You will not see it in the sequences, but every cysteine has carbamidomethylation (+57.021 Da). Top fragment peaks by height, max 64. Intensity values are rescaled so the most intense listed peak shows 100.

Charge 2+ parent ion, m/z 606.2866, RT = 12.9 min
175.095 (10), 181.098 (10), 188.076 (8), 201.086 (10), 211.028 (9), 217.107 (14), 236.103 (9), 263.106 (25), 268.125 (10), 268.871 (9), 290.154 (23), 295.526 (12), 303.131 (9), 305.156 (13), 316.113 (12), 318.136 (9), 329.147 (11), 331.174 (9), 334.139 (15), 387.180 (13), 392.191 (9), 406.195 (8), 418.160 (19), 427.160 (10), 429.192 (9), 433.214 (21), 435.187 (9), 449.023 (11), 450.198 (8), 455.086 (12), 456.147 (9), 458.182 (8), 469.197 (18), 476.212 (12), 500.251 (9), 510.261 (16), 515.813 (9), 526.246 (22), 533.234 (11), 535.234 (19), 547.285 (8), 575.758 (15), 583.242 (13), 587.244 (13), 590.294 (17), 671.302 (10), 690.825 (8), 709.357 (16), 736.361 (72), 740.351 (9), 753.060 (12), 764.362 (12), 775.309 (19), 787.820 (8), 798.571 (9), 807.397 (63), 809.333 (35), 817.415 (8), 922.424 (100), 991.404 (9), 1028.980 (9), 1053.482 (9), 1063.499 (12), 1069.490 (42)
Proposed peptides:
1. AAFDAEPTSFR 99%
PTMs: none | Calculated monoisotopic mass: 1210.5619 Da | Precursor error: -2.6 ppm | Source protein: Protein-export membrane protein SecF (secF, Q9HNQ9) | Protein positions: 70-80 | Organism: Halobacterium salinarum | Residues whose order the peaks leave open: E6-P7, T8-R11
Identified fragments: 305.156 (y2-NH3) | 316.113 (int DAE) | 334.139 (int AFD) | 392.191 (y3-NH3) | 476.212 (b5) | 510.261 (y4) | 526.246 (y9-H2O^2) | 587.244 (b6-H2O) | 590.294 (y5-NH3) | 736.361 (y6) | 807.397 (y7) | 922.424 (y8) | 1069.490 (y9)

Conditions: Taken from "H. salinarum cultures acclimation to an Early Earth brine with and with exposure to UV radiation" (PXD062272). Sample source (organism): Halobacterium salinarum NRC-1. Experimental condition: strain: NRC-1; material: cell envelope extract; extract: cell envelope proteins, tryptic digest. Protein digestion was performed with trypsin. The instrument in this experiment was maXis.